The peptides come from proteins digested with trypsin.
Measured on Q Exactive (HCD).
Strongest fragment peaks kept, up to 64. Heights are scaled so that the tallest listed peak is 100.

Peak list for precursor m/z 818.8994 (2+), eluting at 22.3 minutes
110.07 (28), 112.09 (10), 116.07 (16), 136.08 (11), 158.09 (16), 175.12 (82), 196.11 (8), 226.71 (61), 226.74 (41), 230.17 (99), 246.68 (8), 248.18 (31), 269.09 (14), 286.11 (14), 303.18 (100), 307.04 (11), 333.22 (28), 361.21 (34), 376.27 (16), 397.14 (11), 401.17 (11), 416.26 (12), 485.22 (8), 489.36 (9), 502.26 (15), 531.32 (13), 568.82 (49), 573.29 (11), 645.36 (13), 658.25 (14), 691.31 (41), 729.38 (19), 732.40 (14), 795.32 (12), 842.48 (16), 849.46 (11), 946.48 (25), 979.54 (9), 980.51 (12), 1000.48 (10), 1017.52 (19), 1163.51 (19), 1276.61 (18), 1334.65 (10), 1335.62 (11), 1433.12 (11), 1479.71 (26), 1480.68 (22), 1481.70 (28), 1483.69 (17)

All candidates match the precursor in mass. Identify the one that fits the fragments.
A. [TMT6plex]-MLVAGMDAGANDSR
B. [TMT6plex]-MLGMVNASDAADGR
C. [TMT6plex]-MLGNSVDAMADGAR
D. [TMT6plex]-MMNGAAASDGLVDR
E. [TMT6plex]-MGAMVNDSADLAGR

[TMT6plex]-MLGNSVDAMADGAR, listed as C. Matching b and y ions: 4 for A, 7 for B, 12 for C, 4 for D and 7 for E.

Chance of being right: 0.99
Ions assigned: immonium R-NH3 (112.09); y1-NH3 (158.09); y1 (175.12); whole tag (230.17); y3 (303.18); a1 (333.22); b1 (361.21); y4-NH3 (401.17); b3 (531.32); b4 (645.36); y7 (691.31); b5 (732.40); b7 (946.48); b8-NH3 (1000.48); b8 (1017.52); y12 (1163.51); y13 (1276.61); b11 (1334.65)